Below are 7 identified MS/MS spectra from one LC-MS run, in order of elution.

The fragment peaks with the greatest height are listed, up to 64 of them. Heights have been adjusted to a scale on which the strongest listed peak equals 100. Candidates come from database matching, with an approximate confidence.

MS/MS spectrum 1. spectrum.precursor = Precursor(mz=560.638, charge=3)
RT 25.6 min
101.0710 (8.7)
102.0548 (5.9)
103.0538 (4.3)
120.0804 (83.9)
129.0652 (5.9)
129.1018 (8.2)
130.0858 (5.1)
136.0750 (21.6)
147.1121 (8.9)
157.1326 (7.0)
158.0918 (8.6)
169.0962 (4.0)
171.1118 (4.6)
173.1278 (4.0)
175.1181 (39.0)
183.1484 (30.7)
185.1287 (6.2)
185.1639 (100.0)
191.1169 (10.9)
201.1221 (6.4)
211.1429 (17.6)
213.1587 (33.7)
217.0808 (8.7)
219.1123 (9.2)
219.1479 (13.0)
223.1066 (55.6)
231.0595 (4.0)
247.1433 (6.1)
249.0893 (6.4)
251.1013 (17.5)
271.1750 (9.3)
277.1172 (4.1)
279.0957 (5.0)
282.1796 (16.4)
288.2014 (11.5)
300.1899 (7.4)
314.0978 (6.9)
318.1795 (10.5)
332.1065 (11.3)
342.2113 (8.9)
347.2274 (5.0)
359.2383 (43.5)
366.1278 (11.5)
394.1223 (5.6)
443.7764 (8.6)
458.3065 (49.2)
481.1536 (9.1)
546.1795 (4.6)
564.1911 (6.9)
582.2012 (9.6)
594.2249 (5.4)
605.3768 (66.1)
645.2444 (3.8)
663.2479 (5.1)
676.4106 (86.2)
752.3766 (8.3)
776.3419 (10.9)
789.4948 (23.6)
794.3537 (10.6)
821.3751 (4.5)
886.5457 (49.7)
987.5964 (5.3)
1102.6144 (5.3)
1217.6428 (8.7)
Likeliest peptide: VISYDDTPLAFVALR (secure)
Modifications: none
Calculated mass: 1678.8930 Da
Explained intensity: 89%
Backbone bonds with an ion: 13 of 14
Observed mass: 1678.892 Da
Assigned peaks:
120.0804,imm F
136.0750,imm Y
157.1326,int(LA-CO)
158.0918,y(1)-NH3
171.1118,int(VA)
173.1278,int(IS-CO)
175.1181,y(1)
183.1484,int(PL-CO)
185.1287,int(LA)
185.1639,a(2)
191.1169,int(AF-CO)
201.1221,int(IS)
211.1429,int(PL)
213.1587,b(2)
217.0808,int(DT)
219.1123,int(AF)
219.1479,int(FV-CO)
223.1066,int(SY-CO)
231.0595,int(DD)
247.1433,int(FV)
251.1013,int(SY)
271.1750,y(2)-NH3
279.0957,int(YD)
282.1796,b(3)-H2O
288.2014,y(2)
300.1899,b(3)
314.0978,int(DDT-H2O)
318.1795,int(AFV)
332.1065,int(DDT)
342.2113,y(3)-NH3
359.2383,y(3)
366.1278,int(SYD)
394.1223,int(YDD)
443.7764,y(8)++
458.3065,y(4)
481.1536,int(SYDD)
605.3768,y(5)
676.4106,y(6)
776.3419,b(7)-H2O
789.4948,y(7)
794.3537,b(7)
886.5457,y(8)
987.5964,y(9)
1102.6144,y(10)
1217.6428,y(11)

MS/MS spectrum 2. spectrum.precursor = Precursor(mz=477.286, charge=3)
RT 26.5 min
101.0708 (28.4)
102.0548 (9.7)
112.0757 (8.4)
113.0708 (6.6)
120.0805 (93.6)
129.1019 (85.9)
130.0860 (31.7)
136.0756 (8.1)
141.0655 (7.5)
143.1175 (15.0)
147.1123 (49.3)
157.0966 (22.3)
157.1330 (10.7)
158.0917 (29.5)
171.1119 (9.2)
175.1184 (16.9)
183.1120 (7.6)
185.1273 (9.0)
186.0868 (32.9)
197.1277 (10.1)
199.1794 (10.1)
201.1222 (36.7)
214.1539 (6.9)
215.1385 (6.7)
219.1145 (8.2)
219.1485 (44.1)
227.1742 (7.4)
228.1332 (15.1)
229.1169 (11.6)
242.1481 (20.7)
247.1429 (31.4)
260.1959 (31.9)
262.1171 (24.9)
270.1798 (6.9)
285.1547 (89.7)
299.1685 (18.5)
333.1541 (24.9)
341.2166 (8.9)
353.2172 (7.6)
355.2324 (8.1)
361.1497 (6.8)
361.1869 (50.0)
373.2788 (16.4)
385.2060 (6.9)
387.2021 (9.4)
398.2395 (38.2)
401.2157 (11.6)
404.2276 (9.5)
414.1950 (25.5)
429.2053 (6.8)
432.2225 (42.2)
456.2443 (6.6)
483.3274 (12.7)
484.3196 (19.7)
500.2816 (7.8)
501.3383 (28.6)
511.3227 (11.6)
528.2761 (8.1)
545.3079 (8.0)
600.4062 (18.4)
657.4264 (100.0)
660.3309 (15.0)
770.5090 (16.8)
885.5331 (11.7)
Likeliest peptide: VFNALDIGVQLLK (secure)
Modifications: none
Calculated mass: 1428.8341 Da
Explained intensity: 87%
Backbone bonds with an ion: 11 of 12
Observed mass: 1428.836 Da
Assigned peaks:
101.0708,imm Q
120.0805,imm F
129.1019,y(1)-H2O
130.0860,y(1)-NH3
143.1175,int(IG-CO)
147.1123,y(1)
157.0966,int(GV)
157.1330,int(AL-CO)
158.0917,int(NA-CO)
171.1119,int(IG)
185.1273,int(AL)
186.0868,int(NA)
199.1794,int(LL-CO)
201.1222,int(LD-CO)
214.1539,int(QL-CO)
219.1485,a(2)
227.1742,int(LL)
228.1332,int(VQ)
229.1169,int(LD)
242.1481,int(QL)
247.1429,b(2)
260.1959,y(2)
262.1171,int(FN)
270.1798,int(IGV)
285.1547,int(GVQ)
299.1685,int(NAL)
333.1541,int(FNA)
341.2166,int(VQL)
355.2324,int(QLL)
361.1869,b(3)
373.2788,y(3)
385.2060,int(DIGV)
398.2395,int(IGVQ)
404.2276,a(4)
414.1950,int(NALD)
432.2225,b(4)
483.3274,y(4)-H2O
501.3383,y(4)
528.2761,b(5)-NH3
545.3079,b(5)
600.4062,y(5)
657.4264,y(6)
660.3309,b(6)
770.5090,y(7)
885.5331,y(8)

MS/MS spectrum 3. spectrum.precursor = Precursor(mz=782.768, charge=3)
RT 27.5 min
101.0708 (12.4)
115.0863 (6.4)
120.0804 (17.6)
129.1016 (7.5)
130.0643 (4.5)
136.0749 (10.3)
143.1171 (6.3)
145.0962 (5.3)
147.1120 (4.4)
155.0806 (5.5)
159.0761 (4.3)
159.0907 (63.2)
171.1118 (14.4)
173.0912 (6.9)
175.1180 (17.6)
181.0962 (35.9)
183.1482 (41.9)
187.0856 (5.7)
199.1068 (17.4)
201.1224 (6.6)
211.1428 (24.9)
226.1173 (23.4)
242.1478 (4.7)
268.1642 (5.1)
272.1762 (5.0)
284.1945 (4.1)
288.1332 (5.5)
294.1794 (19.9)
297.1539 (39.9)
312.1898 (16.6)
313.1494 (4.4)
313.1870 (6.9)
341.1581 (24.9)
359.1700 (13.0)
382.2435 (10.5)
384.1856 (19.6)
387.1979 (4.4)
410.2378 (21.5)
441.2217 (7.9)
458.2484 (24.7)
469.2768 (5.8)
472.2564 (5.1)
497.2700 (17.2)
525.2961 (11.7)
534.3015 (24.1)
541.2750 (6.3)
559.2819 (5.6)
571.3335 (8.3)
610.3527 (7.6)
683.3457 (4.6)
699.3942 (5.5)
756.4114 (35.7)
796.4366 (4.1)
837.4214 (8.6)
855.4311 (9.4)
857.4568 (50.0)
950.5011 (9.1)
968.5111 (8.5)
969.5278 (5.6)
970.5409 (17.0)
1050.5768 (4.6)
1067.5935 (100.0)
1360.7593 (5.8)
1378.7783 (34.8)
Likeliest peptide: ATWLSPQAIPTLPLTGQLPWR (secure)
Modifications: none
Calculated mass: 2345.2896 Da
Explained intensity: 89%
Backbone bonds with an ion: 14 of 20
Observed mass: 2345.282 Da
Assigned peaks:
101.0708,imm Q
145.0962,a(2)
155.0806,b(2)-H2O
159.0761,int(TG)
159.0907,imm W
171.1118,int(PT-CO)
173.0912,b(2)
175.1180,y(1)
181.0962,int(PT-H2O)
183.1482,int(IP-CO)
199.1068,int(PT)
201.1224,int(LS)
211.1428,int(IP)
226.1173,int(PQ)
242.1478,int(QL)
288.1332,int(TW)
294.1794,int(IPT-H2O)
297.1539,int(PQA)
312.1898,int(IPT)
313.1494,int(SPQ)
313.1870,int(QAI)
341.1581,b(3)-H2O
359.1700,b(3)
384.1856,int(SPQA)
387.1979,int(WLS)
410.2378,int(PQAI)
441.2217,y(3)-NH3
458.2484,y(3)
472.2564,b(4)
497.2700,int(PLTGQ)
525.2961,y(9)-H2O++
534.3015,y(9)++
541.2750,b(5)-H2O
559.2819,b(5)
571.3335,y(4)
610.3527,int(PLTGQL)
699.3942,y(5)
756.4114,y(6)
837.4214,b(8)-H2O
855.4311,b(8)
857.4568,y(7)
950.5011,b(9)-H2O
968.5111,b(9)
970.5409,y(8)
1050.5768,y(9)-NH3
1067.5935,y(9)
1360.7593,y(12)-H2O
1378.7783,y(12)

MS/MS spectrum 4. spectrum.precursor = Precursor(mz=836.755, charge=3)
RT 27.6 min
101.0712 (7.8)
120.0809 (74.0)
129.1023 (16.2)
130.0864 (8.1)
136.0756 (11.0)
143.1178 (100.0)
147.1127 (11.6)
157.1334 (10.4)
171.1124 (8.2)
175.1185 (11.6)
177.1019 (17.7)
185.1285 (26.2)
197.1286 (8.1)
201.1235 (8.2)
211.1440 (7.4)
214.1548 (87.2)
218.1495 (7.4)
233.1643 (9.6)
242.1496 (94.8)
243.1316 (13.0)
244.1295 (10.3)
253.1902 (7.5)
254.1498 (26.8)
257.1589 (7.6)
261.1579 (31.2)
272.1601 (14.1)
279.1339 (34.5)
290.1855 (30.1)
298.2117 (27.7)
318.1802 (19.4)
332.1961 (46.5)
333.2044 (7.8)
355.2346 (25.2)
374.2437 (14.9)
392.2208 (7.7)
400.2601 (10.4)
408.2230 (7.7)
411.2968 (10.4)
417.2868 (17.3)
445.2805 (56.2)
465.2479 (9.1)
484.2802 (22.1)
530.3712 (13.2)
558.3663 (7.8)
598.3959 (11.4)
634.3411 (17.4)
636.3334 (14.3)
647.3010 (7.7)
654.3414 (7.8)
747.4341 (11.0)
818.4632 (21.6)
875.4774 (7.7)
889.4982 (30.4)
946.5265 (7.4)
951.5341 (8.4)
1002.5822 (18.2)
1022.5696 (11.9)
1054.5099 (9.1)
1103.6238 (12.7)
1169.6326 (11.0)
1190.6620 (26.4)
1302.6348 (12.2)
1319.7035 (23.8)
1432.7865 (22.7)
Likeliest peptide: LAALRDPVDAFFEAVM(ox)VNAEDAK (probable)
Modifications: oxidation on M16
Calculated mass: 2507.2366 Da
Explained intensity: 15%
Backbone bonds with an ion: 7 of 22
Observed mass: 2507.243 Da
Assigned peaks:
120.0809,imm F
129.1023,y(1)-H2O
130.0864,y(1)-NH3
147.1127,y(1)
157.1334,a(2)
185.1285,b(2)
201.1235,y(2)-NH3
218.1495,y(2)
647.3010,y(6)
951.5341,b(9)
1022.5696,b(10)
1169.6326,b(11)

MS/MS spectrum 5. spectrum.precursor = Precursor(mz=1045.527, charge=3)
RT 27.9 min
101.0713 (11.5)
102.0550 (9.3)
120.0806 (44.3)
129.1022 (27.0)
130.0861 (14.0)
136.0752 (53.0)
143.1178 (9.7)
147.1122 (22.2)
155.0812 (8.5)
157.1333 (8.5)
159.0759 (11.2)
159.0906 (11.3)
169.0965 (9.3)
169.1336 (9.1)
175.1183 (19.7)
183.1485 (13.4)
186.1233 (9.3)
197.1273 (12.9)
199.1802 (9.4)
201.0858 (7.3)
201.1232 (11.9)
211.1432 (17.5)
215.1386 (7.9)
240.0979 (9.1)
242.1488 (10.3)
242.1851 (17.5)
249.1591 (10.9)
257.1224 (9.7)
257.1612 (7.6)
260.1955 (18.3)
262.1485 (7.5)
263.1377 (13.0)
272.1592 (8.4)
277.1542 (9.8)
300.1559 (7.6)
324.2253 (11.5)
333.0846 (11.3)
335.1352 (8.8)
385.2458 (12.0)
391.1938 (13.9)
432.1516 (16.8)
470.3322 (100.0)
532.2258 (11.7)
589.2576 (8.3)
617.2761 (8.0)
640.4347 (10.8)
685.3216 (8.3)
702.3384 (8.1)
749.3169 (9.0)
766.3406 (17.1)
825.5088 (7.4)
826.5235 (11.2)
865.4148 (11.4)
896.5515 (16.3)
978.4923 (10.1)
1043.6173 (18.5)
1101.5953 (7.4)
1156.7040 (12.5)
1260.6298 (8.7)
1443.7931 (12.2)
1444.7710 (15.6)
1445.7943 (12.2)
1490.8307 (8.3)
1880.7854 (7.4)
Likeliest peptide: LYEM(ox)NVVISDTAEYGNYLFANAAVPLLK (probable)
Modifications: oxidation on M4
Calculated mass: 3133.5682 Da
Explained intensity: 64%
Backbone bonds with an ion: 13 of 27
Observed mass: 3133.559 Da
Assigned peaks:
102.0550,imm E
120.0806,imm F
129.1022,y(1)-H2O
130.0861,y(1)-NH3
136.0752,imm Y
147.1122,y(1)
169.1336,int(VP-CO)
183.1485,int(PL-CO)
197.1273,int(VP)
201.0858,int(AE)
201.1232,int(IS)
211.1432,int(PL)
242.1488,int(AAV)
242.1851,y(2)-H2O
249.1591,a(2)
257.1224,int(ANA)
260.1955,y(2)
277.1542,b(2)
324.2253,int(PLL)
335.1352,int(YGN)
391.1938,int(NYL)
470.3322,y(4)
640.4347,y(6)
702.3384,b(6)-CH4SO
749.3169,b(6)-NH3
766.3406,b(6)
825.5088,y(8)
865.4148,b(7)
896.5515,y(9)
978.4923,b(8)
1043.6173,y(10)
1156.7040,y(11)
1490.8307,y(14)

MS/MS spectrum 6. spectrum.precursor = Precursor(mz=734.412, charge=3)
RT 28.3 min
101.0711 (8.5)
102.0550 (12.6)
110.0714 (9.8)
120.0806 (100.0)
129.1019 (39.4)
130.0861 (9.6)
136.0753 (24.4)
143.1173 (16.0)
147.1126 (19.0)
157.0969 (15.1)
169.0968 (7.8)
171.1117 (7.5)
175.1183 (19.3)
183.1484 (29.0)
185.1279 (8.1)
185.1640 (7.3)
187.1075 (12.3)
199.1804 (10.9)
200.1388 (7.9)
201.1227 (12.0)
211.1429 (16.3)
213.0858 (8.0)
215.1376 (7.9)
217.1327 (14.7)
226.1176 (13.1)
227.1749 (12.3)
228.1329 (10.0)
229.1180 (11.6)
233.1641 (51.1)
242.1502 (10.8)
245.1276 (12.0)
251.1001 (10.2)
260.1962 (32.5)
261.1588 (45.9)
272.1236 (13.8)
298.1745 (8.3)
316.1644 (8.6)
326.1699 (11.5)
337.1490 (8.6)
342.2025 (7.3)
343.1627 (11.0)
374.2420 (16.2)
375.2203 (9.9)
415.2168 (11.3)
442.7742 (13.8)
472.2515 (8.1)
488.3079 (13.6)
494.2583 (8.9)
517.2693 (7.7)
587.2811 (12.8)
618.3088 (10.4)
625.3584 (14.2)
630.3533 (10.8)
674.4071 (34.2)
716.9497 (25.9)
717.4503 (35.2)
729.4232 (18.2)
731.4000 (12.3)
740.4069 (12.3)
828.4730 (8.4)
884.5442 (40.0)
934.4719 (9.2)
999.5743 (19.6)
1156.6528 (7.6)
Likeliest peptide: FILLDEPFAGVDPISVIDIK (probable)
Modifications: none
Calculated mass: 2200.2031 Da
Explained intensity: 55%
Backbone bonds with an ion: 10 of 19
Observed mass: 2200.214 Da
Assigned peaks:
102.0550,imm E
120.0806,imm F
129.1019,y(1)-H2O
130.0861,y(1)-NH3
147.1126,y(1)
228.1329,int(AGV)
233.1641,a(2)
260.1962,y(2)
261.1588,b(2)
272.1236,int(GVD)
298.1745,int(PIS)
316.1644,int(PFA)
326.1699,int(DPI)
342.2025,int(LLD)
343.1627,int(AGVD)
374.2420,b(3)
375.2203,y(3)
415.2168,int(SVID)
442.7742,y(8)++
472.2515,int(PFAGV)
488.3079,y(4)
587.2811,int(PFAGVD)
625.3584,int(PISVID)
674.4071,y(6)
731.4000,b(6)
884.5442,y(8)
999.5743,y(9)

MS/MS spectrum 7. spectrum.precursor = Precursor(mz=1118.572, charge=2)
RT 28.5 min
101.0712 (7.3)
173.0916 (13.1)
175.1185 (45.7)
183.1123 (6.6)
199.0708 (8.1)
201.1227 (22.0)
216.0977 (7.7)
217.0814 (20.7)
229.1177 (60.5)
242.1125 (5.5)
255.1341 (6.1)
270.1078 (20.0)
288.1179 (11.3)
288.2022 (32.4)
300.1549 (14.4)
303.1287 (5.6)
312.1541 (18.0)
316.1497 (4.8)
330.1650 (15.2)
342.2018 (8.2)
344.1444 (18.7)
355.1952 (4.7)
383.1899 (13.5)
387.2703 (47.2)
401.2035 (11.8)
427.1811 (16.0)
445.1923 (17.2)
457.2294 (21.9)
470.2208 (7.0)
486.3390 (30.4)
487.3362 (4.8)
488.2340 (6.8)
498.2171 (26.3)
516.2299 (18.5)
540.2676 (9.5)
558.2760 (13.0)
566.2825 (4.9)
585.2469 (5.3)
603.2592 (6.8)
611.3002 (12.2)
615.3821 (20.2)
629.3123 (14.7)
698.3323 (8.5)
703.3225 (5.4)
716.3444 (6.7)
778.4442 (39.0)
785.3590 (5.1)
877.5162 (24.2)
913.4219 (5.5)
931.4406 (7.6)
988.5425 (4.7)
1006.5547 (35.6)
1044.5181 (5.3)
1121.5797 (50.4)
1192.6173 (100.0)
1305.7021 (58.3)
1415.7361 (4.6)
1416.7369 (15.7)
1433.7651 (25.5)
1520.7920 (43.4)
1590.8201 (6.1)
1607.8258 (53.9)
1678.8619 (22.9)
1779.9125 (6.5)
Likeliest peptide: LDLDTASSQLADEVYEVVLR (secure)
Modifications: none
Calculated mass: 2235.1271 Da
Explained intensity: 87%
Backbone bonds with an ion: 18 of 19
Observed mass: 2235.129 Da
Assigned peaks:
101.0712,imm Q
173.0916,int(TA)
175.1185,y(1)
199.0708,int(DT-H2O)
201.1227,a(2)
216.0977,int(SQ)
217.0814,int(DT)
229.1177,b(2)
270.1078,int(DTA-H2O)
288.1179,int(DTA)
288.2022,y(2)
300.1549,int(LAD)
303.1287,int(SSQ)
312.1541,int(LDT-H2O)
330.1650,int(LDT)
342.2018,b(3)
344.1444,int(DLD)
387.2703,y(3)
401.2035,int(LDTA)
445.1923,int(DLDT)
457.2294,b(4)
486.3390,y(4)
540.2676,b(5)-H2O
558.2760,b(5)
611.3002,b(6)-H2O
615.3821,y(5)
629.3123,b(6)
698.3323,b(7)-H2O
716.3444,b(7)
778.4442,y(6)
785.3590,b(8)-H2O
877.5162,y(7)
913.4219,b(9)-H2O
931.4406,b(9)
988.5425,y(8)-H2O
1006.5547,y(8)
1044.5181,b(10)
1121.5797,y(9)
1192.6173,y(10)
1305.7021,y(11)
1416.7369,y(12)-NH3
1433.7651,y(12)
1520.7920,y(13)
1607.8258,y(14)
1678.8619,y(15)
1779.9125,y(16)

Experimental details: Protease used: trypsin. Instrument = Q Exactive HF; fragmentation = HCD.